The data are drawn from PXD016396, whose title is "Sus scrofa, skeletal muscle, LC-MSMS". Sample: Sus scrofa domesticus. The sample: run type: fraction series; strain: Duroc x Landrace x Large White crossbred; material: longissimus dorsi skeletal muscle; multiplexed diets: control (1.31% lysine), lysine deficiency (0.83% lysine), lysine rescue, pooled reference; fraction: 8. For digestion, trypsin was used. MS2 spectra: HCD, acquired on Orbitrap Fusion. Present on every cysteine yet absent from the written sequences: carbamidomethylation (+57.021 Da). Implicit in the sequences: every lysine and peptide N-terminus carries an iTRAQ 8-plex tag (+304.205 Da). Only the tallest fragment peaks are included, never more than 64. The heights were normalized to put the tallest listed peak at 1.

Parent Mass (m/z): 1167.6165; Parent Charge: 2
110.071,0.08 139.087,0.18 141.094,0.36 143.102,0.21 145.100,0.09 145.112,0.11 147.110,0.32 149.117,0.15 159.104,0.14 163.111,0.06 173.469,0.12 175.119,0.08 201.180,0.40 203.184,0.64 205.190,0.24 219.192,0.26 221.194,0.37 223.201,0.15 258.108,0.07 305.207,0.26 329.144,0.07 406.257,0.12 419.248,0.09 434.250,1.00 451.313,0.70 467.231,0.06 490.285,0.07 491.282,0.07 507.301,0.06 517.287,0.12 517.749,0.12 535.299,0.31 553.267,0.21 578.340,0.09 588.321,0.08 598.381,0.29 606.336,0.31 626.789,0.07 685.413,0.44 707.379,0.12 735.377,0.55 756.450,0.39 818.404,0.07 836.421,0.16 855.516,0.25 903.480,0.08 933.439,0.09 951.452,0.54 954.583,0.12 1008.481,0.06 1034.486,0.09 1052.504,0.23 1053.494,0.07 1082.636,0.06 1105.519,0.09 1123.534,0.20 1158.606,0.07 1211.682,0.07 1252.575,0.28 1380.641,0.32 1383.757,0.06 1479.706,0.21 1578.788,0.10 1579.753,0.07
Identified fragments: 258.108 EQ internal | 329.144 AEQ internal | 406.257 a1 | 434.250 b1 | 451.313 y1 | 507.301 a2 | 517.287 b2-H2O | 535.299 b2 | 578.340 a3 | 588.321 b3-H2O | 598.381 y2 | 606.336 b3 | 685.413 y3 | 707.379 a4 | 735.377 b4 | 756.450 y4 | 818.404 b5-H2O | 836.421 b5 | 855.516 y5 | 933.439 b6-H2O | 951.452 b6 | 954.583 y6 | 1034.486 b7-H2O | 1052.504 b7 | 1082.636 y7 | 1105.519 b8-H2O | 1123.534 b8 | 1158.606 p-H2O++ | 1211.682 y8 | 1252.575 b9 | 1380.641 b10 | 1383.757 y10 | 1479.706 b11 | 1578.788 b12
Proposed sequence: ETAETDTAEQVVASFK (99%)
Molecular formula: C87[13C]14H164N24[15N]2O36
Calculated monoisotopic mass: 2333.2212 Da
Precursor error: -1.2 ppm
Intensity explained: 60%
Bonds covered: 15 of 15
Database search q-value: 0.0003
Measured neutral mass: 2333.218 Da